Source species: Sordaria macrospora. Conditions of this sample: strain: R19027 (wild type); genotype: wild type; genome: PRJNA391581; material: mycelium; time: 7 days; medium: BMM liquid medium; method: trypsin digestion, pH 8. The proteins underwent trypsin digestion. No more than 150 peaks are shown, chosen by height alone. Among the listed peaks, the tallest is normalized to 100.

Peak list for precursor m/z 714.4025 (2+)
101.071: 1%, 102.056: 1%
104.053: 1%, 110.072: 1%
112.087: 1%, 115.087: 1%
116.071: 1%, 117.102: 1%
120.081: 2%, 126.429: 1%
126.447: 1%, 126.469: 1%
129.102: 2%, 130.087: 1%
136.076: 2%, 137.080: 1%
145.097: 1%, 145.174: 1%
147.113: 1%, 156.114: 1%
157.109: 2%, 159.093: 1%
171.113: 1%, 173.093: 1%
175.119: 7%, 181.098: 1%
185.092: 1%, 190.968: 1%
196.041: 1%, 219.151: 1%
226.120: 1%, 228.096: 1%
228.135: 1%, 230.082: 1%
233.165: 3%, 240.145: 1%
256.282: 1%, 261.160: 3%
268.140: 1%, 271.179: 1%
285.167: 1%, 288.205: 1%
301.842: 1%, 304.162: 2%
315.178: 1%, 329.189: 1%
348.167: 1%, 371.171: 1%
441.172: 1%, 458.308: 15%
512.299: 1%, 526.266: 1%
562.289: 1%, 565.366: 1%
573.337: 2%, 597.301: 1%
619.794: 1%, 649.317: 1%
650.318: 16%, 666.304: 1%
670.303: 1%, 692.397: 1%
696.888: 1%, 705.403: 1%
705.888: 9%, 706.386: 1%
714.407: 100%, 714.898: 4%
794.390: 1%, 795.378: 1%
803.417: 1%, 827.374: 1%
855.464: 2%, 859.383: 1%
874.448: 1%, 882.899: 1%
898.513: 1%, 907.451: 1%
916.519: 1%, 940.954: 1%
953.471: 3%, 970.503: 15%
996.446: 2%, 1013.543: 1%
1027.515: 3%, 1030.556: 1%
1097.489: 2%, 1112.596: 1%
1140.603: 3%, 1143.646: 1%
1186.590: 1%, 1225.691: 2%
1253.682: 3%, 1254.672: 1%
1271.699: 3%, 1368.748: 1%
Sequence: RQLNLTEDGLLR - firm
PTMs: none
Theoretical neutral mass: 1426.7892 Da
Explained intensity: 74%
Source protein: 1,4-alpha-glucan-branching enzyme (SMACR_04163, A0A8S8ZS78)
Annotation:
imm Q	101.071
imm E	102.056
imm R-NH3	112.087
y1-H2O	157.109
int. GL	171.113
y1	175.119
int. LN	228.135
b2-NH3	268.140
y2-NH3	271.179
b2	285.167
y2	288.205
y4	458.308
b4	512.299
b10-NH3^2	562.289
y5	573.337
prec-H2O^2	705.403
prec-NH3^2	705.888
prec-NH3^2+i	706.386
prec^2	714.407
y7	803.417
b7	855.464
y8-H2O	898.513
y8	916.519
b8-NH3	953.471
b8	970.503
y9-NH3	1013.543
b9	1027.515
y9	1030.556
b10	1140.603
y10	1143.646
a11	1225.691
b11	1253.682
y11	1271.699